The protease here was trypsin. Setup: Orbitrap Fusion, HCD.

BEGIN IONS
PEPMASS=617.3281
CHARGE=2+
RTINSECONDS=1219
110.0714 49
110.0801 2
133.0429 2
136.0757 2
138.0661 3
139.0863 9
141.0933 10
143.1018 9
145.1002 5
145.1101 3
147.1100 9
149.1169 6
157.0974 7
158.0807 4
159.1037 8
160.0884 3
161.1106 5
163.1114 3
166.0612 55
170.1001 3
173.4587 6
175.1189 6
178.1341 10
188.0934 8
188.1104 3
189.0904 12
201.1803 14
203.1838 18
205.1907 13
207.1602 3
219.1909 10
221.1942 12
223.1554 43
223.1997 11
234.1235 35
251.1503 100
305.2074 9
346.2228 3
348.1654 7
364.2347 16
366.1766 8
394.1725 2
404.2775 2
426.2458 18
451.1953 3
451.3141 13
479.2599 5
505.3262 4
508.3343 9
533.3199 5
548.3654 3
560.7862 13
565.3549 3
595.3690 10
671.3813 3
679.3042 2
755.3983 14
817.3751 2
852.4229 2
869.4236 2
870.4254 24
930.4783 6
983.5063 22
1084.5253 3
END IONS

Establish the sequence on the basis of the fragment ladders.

Precursor m/z 617.3281 at 2+ works out to 1232.642 Da neutral mass.

From a start of water plus a proton (19.018), the y ions read from the C-terminal end:
y1 451.3141: +432.2963 = K(+304.21)
y2 508.3343: +57.0202 = G
y3 595.3690: +87.0347 = S
y4 755.3983: +160.0293 = C(+57.02)
y5 870.4254: +115.0271 = D
y6 983.5063: +113.0809 = L/I
Step from the final y ion to the whole peptide (MH+): 250.14 = a gap that fits H + L/I (order open)

The b series is read from the N-terminus and starts from a proton (1.007):
b2 251.1503: +250.1430 = a gap that fits H + L/I (order open)
b3 364.2347: +113.0844 = L/I
b4 479.2599: +115.0252 = D

Reading, N- to C-terminus: <gap 250.1430>LDC(cam)SGK(itraq8) (unresolved stretches are given as masses). Leu and Ile weigh the same, so both are written L.

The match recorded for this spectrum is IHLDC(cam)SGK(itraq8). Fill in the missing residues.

- IH: calculated 250.143, observed 250.1430
Calculated mass 1232.649 Da; observed 1232.642 Da.

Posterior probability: 0.99
Peak assignments:
* 251.1503 = b2+
* 110.0714 = immonium H
* 223.1554 = a2+
* 870.4254 = y5+
* 983.5063 = y6+
* 364.2347 = b3+
* 755.3983 = y4+
* 451.3141 = y1+
* 560.7862 = y7++
* 595.3690 = y3+
* 508.3343 = y2+
* 366.1766 = int. HLD
* 479.2599 = b4+
* 346.2228 = b3-H2O+
* 133.0429 = immonium C(cam)
* 852.4229 = y5-H2O+